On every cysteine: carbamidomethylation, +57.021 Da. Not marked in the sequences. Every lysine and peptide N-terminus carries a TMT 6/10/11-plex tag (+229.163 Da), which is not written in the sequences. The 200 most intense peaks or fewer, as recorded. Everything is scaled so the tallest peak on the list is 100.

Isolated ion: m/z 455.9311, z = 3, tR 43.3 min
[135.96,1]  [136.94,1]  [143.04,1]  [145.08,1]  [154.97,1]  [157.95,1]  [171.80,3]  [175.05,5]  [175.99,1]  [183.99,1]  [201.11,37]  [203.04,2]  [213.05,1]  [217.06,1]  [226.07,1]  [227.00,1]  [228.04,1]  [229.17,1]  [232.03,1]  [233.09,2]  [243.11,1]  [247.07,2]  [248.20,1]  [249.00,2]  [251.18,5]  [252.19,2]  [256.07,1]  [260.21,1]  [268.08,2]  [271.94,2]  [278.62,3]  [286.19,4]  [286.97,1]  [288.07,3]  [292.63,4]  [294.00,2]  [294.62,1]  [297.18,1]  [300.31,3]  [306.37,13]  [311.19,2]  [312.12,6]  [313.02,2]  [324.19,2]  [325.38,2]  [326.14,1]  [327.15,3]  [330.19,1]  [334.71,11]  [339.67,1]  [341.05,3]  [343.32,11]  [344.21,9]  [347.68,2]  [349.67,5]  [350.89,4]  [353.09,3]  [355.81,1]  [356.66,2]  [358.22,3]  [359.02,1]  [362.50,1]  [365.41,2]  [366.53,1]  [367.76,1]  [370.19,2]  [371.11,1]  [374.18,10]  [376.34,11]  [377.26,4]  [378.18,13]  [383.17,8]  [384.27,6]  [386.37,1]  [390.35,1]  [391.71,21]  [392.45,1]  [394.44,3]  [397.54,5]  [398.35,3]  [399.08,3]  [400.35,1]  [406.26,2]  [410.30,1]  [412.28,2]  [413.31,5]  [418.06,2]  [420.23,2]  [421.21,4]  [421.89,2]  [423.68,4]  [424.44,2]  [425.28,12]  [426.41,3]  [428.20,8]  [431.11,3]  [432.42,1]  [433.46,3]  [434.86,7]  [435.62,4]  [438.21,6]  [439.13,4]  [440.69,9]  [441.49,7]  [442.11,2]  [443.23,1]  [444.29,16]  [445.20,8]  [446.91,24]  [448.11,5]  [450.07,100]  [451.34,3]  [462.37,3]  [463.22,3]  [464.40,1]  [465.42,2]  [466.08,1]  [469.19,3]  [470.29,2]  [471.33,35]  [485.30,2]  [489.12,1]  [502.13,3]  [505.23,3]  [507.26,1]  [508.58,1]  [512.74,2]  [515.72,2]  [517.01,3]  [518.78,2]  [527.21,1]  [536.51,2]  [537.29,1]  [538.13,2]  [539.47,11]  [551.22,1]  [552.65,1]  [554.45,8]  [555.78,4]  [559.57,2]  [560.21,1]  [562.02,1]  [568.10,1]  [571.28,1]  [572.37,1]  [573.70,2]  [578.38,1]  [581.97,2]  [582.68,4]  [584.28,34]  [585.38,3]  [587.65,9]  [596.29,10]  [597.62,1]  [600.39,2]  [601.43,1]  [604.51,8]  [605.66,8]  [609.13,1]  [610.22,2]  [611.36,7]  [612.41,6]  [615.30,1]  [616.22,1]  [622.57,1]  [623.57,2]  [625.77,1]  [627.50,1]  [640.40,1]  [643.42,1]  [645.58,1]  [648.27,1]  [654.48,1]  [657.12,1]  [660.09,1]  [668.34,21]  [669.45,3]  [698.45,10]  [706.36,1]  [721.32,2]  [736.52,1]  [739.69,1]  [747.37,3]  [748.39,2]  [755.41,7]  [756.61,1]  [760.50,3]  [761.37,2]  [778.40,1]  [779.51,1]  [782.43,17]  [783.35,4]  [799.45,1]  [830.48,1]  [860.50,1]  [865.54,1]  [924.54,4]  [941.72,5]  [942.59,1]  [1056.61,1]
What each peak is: y1 (175.05), y5²⁺ (306.37), y2 (312.12), y6²⁺ (334.71), b1 (358.22), b1 isotope (359.02), b5²⁺ (378.18), y7²⁺ (391.71), y3 (425.28), y3 isotope (426.41), prec-H2O³⁺ (450.07), b2 or b7²⁺ (471.33), y4 (554.45), b3 (584.28), b3 isotope (585.38), b9²⁺ (596.29), y5 (611.36), y6 (668.34), y6 isotope (669.45), b4 (698.45), b5 (755.41), y7 (782.43), y7 isotope (783.35)
Suggested sequence: QLLNGGELHR
Chance of being right: 0.99
PTMs: only the fixed ones
Molecular formula: C56[13C]4H101N18[15N]O17
Calculated mass: 1364.7727 Da
Share of listed intensity explained: 40%
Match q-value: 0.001
Source protein: Integrin beta-4 (ITGB4, P16144)
Protein positions: 1565-1574
Cleavage: one end was not made by the enzyme

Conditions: Sample: Homo sapiens. Recorded for this sample: fraction: 5. Digestion: trypsin. The instrument in this experiment was Orbitrap Fusion Lumos; ions were fragmented by CID. The fragment scans are low resolution (about ±0.5 m/z).